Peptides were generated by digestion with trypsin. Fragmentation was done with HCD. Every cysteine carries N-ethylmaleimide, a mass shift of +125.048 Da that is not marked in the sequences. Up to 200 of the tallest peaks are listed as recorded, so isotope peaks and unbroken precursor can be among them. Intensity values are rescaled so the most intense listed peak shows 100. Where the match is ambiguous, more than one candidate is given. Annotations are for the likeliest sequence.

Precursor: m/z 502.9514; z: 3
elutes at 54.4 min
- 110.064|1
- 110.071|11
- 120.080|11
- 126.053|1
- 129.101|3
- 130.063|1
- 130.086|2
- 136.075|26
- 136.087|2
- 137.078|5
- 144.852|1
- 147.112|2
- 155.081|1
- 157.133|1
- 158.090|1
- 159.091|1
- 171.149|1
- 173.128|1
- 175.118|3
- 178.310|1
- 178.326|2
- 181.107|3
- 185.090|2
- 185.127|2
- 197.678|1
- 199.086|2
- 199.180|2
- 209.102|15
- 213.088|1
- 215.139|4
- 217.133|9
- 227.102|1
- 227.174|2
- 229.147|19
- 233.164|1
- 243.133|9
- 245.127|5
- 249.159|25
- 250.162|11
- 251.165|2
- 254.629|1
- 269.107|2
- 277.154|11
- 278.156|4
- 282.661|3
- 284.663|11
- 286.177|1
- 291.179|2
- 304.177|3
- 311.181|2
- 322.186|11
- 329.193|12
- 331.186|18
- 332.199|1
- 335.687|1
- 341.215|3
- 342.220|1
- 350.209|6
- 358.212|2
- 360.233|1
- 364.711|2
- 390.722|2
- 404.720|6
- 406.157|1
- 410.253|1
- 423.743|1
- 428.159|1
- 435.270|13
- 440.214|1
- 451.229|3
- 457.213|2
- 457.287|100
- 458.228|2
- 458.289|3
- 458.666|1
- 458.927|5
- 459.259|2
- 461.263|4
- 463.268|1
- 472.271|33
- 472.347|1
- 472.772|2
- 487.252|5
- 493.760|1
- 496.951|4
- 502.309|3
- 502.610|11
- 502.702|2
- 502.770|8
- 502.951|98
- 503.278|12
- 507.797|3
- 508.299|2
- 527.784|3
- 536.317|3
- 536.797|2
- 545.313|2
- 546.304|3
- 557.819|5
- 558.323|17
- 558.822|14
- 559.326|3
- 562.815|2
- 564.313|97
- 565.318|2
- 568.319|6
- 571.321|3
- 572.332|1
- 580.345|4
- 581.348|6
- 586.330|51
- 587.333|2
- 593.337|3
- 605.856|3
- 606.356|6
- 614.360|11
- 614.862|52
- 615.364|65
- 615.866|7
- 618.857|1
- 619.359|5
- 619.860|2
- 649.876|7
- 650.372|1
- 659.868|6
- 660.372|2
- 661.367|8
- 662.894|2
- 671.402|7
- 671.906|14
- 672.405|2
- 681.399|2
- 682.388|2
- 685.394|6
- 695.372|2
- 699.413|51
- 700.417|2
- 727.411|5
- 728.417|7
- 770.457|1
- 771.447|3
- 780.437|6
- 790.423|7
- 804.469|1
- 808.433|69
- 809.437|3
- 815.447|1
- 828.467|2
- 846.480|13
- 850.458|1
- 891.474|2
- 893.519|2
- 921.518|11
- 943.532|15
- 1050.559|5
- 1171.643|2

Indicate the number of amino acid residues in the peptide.
It has 13 residues.

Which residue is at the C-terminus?
K, lysine.

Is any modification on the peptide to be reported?
No, none.

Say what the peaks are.
457.29 = y4, 502.95 = precursor^3+, 564.31 = b5, 808.43 = b7, 586.33 = y5, 699.41 = y6, 472.27 = y8^2+, 229.15 = y4^2+, 331.19 = b6^2+, 209.10 = b2, 943.53 = y8, 435.27 = b4, 846.48 = y7, 120.08 = immonium F, 322.19 = b3, 110.07 = immonium H, 284.66 = y5-H2O^2+, 921.52 = b8, 217.13 = int PF-CO, 243.13 = int LE, 661.37 = b6, 649.88 = y11^2+, 790.42 = b7-H2O, 404.72 = b7^2+, 350.21 = y6^2+, 568.32 = y5-H2O, 685.39 = y12^2+, 780.44 = a7, 245.13 = int PF, 487.25 = int LEPF, 1050.56 = b9, 215.14 = int LE-CO, 461.26 = b8^2+, 496.95 = precursor-H2O^3+, 181.11 = a2, 536.32 = a5, 546.30 = b5-H2O, 527.78 = y9-H2O^2+, 129.10 = y1-H2O, 458.29 = y4 13C, 282.66 = b5^2+, 593.34 = y10^2+, 809.44 = b7 13C, 304.18 = b3-H2O, 147.11 = y1, 893.52 = a8, 311.18 = int PGR, 358.21 = int PFL, 536.80 = y9^2+, 185.13 = int AI, 130.09 = y1-NH3, 587.33 = y5 13C, 472.77 = y8^2+ 13C, 565.32 = b5 13C, 828.47 = y7-H2O, 700.42 = y6 13C, 681.40 = y6-H2O, 227.17 = int IL, 682.39 = y6-NH3, 199.18 = int IL-CO, 157.13 = int AI-CO, 463.27 = y8-H2O^2+, 360.23 = y3, 423.74 = y7^2+, 155.08 = int PG, 227.10 = int EP, 650.37 = y11^2+ 13C

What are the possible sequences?
HAILEPFLEPGRK
Estimated confidence: 0.99

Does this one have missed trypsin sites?
The sequence shows 1: after R12.

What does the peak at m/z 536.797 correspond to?
m/z 536.797 is due to y9^2+, that is, the last 9 residues (EPFLEPGRK), charge 2+.

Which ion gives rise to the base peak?
The ion observed at m/z 457.287 is y4. It represents the last 4 residues (PGRK), charge 1+.